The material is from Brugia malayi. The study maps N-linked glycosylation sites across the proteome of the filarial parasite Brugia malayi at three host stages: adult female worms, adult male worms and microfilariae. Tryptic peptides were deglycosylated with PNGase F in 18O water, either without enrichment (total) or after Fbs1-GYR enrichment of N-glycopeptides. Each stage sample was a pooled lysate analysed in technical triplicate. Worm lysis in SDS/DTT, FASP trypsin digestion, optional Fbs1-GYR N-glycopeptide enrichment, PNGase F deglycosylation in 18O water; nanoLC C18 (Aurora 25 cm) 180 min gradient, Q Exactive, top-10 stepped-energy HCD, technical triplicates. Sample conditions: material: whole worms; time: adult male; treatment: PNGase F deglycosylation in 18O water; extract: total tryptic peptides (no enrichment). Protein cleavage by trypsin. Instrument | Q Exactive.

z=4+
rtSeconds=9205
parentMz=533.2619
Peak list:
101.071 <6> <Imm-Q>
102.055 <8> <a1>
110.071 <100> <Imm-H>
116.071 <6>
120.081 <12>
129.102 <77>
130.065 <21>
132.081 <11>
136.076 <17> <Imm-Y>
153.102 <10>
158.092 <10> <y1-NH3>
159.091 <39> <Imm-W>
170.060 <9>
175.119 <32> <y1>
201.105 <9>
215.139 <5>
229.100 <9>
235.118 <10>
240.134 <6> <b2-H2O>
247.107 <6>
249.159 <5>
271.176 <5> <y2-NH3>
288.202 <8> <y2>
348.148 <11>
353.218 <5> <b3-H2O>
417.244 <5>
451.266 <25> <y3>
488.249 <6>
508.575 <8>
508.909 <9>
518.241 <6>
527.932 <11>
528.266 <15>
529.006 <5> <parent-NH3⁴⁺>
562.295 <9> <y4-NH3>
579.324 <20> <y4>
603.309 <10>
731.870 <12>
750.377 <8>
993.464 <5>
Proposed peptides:
1. (ac)-SKLESDHEKDPGWQYLR [fairly confident, 90%]
Formula: C94H140N26O31
Bond coverage: 4 of 16
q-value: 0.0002
Observed mass: 2129.018 Da
Residues whose order the peaks leave open: S1-W13
Apparently also in the isolation window: HPMIKDQFGEIER, 3+, precursor 533.94. Ions: 235.118 -> b2, 417.244 -> y3, 603.309 -> y5, 750.377 -> y6, 993.464 -> y8